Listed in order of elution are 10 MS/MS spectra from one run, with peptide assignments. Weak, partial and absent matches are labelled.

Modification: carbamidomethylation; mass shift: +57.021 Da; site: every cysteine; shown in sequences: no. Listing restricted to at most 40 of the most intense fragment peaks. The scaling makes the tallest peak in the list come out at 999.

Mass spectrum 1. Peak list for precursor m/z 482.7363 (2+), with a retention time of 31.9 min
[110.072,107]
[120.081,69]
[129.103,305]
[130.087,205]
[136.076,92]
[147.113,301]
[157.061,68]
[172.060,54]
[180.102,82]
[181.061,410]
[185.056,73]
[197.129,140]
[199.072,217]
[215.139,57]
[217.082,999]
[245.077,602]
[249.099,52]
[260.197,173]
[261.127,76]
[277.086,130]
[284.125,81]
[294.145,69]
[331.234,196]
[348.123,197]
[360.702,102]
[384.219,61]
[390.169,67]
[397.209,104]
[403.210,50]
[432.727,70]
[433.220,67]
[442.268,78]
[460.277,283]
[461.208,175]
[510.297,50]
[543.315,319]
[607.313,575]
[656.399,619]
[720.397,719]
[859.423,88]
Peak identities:
129.103	y(1)-H2O
130.087	y(1)-NH3
147.113	y(1)
217.082	a(2)
245.077	b(2)
260.197	y(2)
261.127	int. LM[Oxidation]
277.086	int. M[Oxidation]E
331.234	y(3)
348.123	int. M[Oxidation]EA
360.702	y(6)^2
390.169	int. ELM[Oxidation]
442.268	y(4)-H2O
460.277	y(4)
461.208	int. LM[Oxidation]EA
543.315	y(5)-CH4SO
607.313	y(5)
656.399	y(6)-CH4SO
720.397	y(6)
Rank 1: DELM[Oxidation]EALK (firm, 99%)

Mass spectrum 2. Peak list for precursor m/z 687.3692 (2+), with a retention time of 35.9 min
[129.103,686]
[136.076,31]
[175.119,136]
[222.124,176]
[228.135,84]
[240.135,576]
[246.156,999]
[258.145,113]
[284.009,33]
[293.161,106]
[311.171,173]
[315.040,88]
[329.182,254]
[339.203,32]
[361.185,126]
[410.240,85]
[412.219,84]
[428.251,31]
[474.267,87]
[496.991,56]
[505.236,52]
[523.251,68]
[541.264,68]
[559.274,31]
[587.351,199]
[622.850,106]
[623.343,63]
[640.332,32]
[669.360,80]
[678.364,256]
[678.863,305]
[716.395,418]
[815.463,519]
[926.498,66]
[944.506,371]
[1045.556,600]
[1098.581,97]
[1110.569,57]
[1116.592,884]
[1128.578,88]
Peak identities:
175.119	y(1)
240.135	b(2)-H2O
246.156	y(2)
258.145	b(2)
311.171	b(3)-H2O
329.182	b(3)
361.185	y(3)
412.219	b(4)-H2O
474.267	y(4)
541.264	b(5)-H2O
559.274	b(5)
587.351	y(5)
622.850	y(11)^2
640.332	b(6)-H2O
678.364	parent-H2O^2
678.863	parent-H2O^2 M+1
716.395	y(6)
815.463	y(7)
926.498	y(8)-H2O
944.506	y(8)
1045.556	y(9)
1098.581	y(10)-H2O
1110.569	b(10)-H2O
1116.592	y(10)
1128.578	b(10)
Rank 1: EKATEVELLN[Deamidated]AR (firm, 99%)

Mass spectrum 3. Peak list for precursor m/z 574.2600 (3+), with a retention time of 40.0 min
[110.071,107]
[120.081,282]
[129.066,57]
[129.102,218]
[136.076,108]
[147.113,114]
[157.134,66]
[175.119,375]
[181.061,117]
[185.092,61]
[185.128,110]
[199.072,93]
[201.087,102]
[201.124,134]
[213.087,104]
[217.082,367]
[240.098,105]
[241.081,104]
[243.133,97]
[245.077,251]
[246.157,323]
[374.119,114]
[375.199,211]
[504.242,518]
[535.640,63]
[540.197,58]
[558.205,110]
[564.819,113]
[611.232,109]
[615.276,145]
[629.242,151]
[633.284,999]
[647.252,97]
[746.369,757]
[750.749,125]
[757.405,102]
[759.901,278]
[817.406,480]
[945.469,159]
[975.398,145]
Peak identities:
157.134	int. AL-CO
175.119	y(1)
185.128	int. AL
201.087	int. AE
217.082	a(2)
243.133	int. LE
245.077	b(2)
246.157	y(2)
374.119	b(3)
375.199	y(3)
504.242	y(4)
558.205	b(5)-H2O
615.276	y(5)-H2O
629.242	b(6)-H2O
633.284	y(5)
647.252	b(6)
746.369	y(6)
817.406	y(7)
945.469	y(8)
975.398	b(9)
Rank 1: DQ[Deamidated]ETTAEQALEEEAR (good, 90%)

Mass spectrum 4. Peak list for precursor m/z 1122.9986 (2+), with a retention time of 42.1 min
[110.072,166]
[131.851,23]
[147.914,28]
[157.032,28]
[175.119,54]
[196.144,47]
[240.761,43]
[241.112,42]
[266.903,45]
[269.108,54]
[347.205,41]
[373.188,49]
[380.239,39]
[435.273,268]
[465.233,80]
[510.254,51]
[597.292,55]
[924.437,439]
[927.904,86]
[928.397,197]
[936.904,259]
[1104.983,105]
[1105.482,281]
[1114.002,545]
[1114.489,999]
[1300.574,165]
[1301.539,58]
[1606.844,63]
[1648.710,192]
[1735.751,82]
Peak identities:
110.072	imm(H)
175.119	y(1)
241.112	int. MH-CO
269.108	int. MH
373.188	b(3)
435.273	y(3)
510.254	b(4)
597.292	b(5)
924.437	y(8)
927.904	y(17)-H2O^2
928.397	b(8)-NH3
936.904	y(17)^2
1114.002	parent-H2O^2
1114.489	parent-NH3^2
1300.574	y(12)
1648.710	y(15)
1735.751	y(16)
Rank 1: QLMHSSNFSSSN[Deamidated]GSTEDLFR (good, 90%)

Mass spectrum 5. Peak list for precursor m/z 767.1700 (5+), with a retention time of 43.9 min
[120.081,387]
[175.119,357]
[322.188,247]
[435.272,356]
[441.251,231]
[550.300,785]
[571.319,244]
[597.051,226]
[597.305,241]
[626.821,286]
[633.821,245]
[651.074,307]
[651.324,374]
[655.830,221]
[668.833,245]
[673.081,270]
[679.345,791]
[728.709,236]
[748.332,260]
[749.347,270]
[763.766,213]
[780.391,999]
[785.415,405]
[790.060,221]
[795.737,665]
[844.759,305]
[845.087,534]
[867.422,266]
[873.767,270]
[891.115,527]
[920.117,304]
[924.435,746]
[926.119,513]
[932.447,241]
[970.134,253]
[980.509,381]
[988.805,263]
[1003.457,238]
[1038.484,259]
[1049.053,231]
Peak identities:
120.081	imm(F)
175.119	y(1)
322.188	y(2)
435.272	y(3)
441.251	b(8)^2
550.300	y(4)
679.345	y(5)
728.709	b(20)^3
763.766	parent-NH3^5
780.391	y(6)
785.415	b(15)-H2O^2
845.087	b(23)^3
867.422	y(7)
924.435	y(8)
970.134	b(27)^3
980.509	b(18)^2
1038.484	y(9)
1049.053	b(19)^2
Rank 1: ANSPNRKISSTAFGRQLMHSSN[Deamidated]FSSSNGSTEDLFR (tentative, 45%); alternatively ANSPNRKISSTAFGRQLMHSSNFSSSN[Deamidated]GSTEDLFR (speculative, 20%); alternatively ANSPNRKISSTAFGRQLMHSSNFSSSNGSTEDLFR picked at isotope +1 (speculative, 20%)

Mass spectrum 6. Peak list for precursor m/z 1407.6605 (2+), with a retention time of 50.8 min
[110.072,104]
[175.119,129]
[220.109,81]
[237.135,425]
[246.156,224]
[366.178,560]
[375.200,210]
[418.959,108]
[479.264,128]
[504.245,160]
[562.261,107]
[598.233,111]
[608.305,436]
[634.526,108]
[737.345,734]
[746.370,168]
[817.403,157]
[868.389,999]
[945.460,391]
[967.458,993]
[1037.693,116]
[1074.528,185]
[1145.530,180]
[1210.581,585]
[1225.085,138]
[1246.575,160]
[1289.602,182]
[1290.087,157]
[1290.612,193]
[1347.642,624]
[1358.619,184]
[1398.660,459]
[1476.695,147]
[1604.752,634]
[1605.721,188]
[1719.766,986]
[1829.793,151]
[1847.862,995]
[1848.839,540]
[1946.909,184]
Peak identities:
110.072	imm(H)
175.119	y(1)
237.135	b(2)
246.156	y(2)
366.178	b(3)
375.200	y(3)
479.264	b(4)
504.245	y(4)
608.305	b(5)
737.345	b(6)
746.370	y(6)
817.403	y(7)
868.389	b(7)
945.460	y(8)
967.458	b(8)
1074.528	y(9)
1145.530	y(10)
1210.581	b(10)
1225.085	y(21)^2
1246.575	y(11)
1289.602	y(22)^2
1347.642	y(12)
1398.660	parent-H2O^2
1476.695	y(13)
1604.752	y(14)
1719.766	y(15)
1847.862	y(16)
1946.909	y(17)
Rank 1: VHELEEMVKDQETTAEQALEEEAR (firm, 99%)

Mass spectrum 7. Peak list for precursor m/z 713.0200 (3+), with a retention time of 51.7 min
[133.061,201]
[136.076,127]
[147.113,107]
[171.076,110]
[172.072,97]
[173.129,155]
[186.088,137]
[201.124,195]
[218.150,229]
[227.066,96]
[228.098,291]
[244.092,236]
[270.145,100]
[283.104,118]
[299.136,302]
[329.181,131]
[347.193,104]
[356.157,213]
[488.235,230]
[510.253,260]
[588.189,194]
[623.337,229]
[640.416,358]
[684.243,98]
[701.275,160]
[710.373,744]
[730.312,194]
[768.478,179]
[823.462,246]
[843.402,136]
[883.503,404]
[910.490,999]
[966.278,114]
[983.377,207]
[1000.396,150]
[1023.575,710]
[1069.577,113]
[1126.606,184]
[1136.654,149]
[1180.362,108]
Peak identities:
136.076	imm(Y)
147.113	y(1)
172.072	int. NG
186.088	int. GQ
201.124	y(2)-NH3
218.150	y(2)
227.066	b(2)-NH3
244.092	b(2)
329.181	y(3)-H2O
347.193	y(3)
510.253	y(4)
588.189	b(5)
623.337	y(5)
684.243	b(6)-NH3
701.275	b(6)
710.373	y(6)
823.462	y(7)
910.490	y(8)
983.377	b(9)-NH3
1000.396	b(9)
1023.575	y(9)
1136.654	y(10)
Rank 1: DQNDDLNGQILSLSLYEAK picked at isotope +1 (good, 85%)

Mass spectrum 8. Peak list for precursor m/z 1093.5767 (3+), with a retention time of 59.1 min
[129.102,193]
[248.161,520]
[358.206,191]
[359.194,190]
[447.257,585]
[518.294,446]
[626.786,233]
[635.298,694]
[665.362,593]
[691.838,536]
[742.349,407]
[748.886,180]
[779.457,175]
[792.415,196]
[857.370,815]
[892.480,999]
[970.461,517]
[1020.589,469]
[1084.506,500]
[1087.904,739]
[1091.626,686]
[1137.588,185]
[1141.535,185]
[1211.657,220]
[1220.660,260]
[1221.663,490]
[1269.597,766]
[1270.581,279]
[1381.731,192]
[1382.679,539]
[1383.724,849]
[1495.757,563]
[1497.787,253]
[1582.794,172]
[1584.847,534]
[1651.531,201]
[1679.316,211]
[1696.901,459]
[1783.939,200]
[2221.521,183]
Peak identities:
129.102	y(1)-H2O
248.161	y(2)
358.206	y(3)-H2O
359.194	y(3)-NH3
447.257	y(4)
518.294	y(5)
626.786	b(11)-NH3^2
635.298	b(11)^2
665.362	y(6)
691.838	b(12)^2
742.349	b(6)
792.415	y(14)^2
857.370	b(7)
892.480	y(8)
970.461	b(8)
1020.589	y(9)
1084.506	b(9)
1087.904	parent-NH3^3
1091.626	y(10)
1141.535	b(10)
1211.657	y(22)^2
1220.660	y(11)
1269.597	b(11)
1382.679	b(12)
1383.724	y(12)
1495.757	b(13)
1582.794	b(14)
1696.901	y(15)
1783.939	y(16)
Rank 1: LRDQNDDLNGQILSLSLYEAKNLFAAQTK (firm, 99%)

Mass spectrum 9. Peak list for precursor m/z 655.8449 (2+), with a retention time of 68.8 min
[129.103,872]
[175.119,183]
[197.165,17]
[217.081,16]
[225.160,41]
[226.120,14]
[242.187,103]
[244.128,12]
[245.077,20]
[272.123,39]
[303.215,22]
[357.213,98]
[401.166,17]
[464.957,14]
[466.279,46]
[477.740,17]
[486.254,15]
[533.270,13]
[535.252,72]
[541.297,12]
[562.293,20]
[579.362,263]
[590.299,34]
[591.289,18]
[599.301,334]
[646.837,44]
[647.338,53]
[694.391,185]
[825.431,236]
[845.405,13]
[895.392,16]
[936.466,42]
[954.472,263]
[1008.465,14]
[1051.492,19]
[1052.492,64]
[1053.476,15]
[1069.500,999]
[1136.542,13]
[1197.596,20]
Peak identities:
175.119	y(1)
217.081	int. DE-CO
225.160	b(2)-NH3
242.187	b(2)
244.128	int. KD
245.077	int. DE
303.215	y(2)
357.213	b(3)
466.279	y(3)
477.740	y(7)^2
486.254	b(4)
535.252	y(8)^2
579.362	y(4)
590.299	y(9)-H2O^2
599.301	y(9)^2
646.837	parent-H2O^2
647.338	parent-H2O^2 M+1
694.391	y(5)
825.431	y(6)
845.405	b(7)
936.466	y(7)-H2O
954.472	y(7)
1008.465	b(8)
1051.492	y(8)-H2O
1069.500	y(8)
1197.596	y(9)
Rank 1: LKDEMDLYKR (firm, 99%)

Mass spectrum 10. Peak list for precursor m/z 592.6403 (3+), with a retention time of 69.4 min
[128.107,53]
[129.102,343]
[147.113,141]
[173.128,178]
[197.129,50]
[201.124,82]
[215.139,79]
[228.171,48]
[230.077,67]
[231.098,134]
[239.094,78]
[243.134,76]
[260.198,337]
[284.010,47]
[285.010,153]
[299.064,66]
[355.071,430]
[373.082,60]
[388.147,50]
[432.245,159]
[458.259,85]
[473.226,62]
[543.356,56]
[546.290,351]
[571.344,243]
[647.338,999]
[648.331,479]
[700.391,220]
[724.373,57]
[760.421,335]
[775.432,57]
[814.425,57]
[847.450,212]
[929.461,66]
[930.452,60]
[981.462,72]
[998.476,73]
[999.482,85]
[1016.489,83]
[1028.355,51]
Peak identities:
129.102	y(1)-H2O
147.113	y(1)
173.128	int. VT-CO
197.129	int. LT-H2O
201.124	int. VT
215.139	int. LT
228.171	b(2)
230.077	int. ND
231.098	int. TE
243.134	int. EL
260.198	y(2)
388.147	int. TNGD
432.245	y(4)
458.259	b(4)
473.226	y(9)-NH3^2
546.290	y(5)
571.344	b(5)
647.338	y(6)
700.391	b(6)
760.421	y(7)
814.425	b(7)
847.450	y(8)
929.461	b(8)
998.476	b(9)-H2O
999.482	b(9)-H2O M+1
1016.489	b(9)
Rank 1: KVTELENDSLTNGDLK (firm, 99%)

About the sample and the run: The sample derives from Homo sapiens. Proteins were cut into peptides with trypsin. Peptides were fragmented with HCD.